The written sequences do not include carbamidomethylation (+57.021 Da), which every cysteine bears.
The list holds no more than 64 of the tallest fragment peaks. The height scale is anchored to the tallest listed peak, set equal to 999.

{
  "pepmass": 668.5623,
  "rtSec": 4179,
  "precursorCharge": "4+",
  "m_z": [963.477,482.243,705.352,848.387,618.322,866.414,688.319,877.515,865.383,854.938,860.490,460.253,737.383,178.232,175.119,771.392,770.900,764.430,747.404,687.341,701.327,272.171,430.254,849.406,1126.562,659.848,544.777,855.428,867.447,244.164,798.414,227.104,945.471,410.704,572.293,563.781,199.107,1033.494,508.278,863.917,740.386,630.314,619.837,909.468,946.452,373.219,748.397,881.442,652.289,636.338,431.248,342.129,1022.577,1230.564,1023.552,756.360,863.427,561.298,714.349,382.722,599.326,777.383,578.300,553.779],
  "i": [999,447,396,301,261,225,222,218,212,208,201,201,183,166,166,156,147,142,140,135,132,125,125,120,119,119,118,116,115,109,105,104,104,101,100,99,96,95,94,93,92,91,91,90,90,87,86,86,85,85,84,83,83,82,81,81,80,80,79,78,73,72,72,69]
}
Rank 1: ASLYHEFPGLDKLS(+79.97)PACSGTSTPR (confidence 99%)
Modified residues: phosphorylation on S14; Elemental formula: C113H176N31O40PS; Mass error: +1.9 ppm; Intensity explained: 33%; Source protein: Dedicator of cytokinesis protein 3 (Dock3, Q8CIQ7); Position in protein: 1621-1644; Organism: Mus musculus; Order not fixed by the main ion series: A1-H5, P8-D11, K12-A16
Peak assignments: 175.12 (y(1)), 244.16 (a(3)), 272.17 (y(2)), 373.22 (y(3)), 460.25 (y(4)), 561.30 (y(5)), 572.29 (b(5)), 618.32 (y(6)), 687.34 (y(7)-H2O), 688.32 (y(7)-NH3), 701.33 (b(6)), 705.35 (y(7)), 770.90 (b(14)-H3PO4++), 848.39 (b(7)), 854.94 (b(16)-H3PO4++), 863.43 (y(17)-H3PO4++), 865.38 (y(8)), 1230.56 (b(11))

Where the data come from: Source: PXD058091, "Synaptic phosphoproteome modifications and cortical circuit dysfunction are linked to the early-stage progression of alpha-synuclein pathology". In terms of species, the sample is from Mus musculus. Sample details: strain: C57; material: sensorimotor cortex homogenate; treatment: alpha-synuclein preformed fibrils; time: 3 months post-injection; extract: phosphopeptide enrichment (PolyMAC). The proteins underwent trypsin digestion. Acquisition: HCD on Orbitrap Fusion Lumos.